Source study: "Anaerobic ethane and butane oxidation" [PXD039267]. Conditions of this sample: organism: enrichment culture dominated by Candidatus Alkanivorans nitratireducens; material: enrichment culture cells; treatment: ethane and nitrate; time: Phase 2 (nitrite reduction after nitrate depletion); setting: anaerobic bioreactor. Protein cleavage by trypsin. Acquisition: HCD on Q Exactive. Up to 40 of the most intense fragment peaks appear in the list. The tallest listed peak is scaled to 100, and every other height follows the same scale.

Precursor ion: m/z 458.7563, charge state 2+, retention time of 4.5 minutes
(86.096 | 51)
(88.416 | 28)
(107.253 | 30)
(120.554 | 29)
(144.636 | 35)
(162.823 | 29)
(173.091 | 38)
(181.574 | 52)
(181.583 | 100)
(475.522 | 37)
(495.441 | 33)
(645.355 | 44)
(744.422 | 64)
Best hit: ATVQELQK [possible, 50%]
Measured neutral mass: 915.498 Da
What each peak is: 86.10 imm. L/I; 173.09 b(2); 645.36 y(5); 744.42 y(6)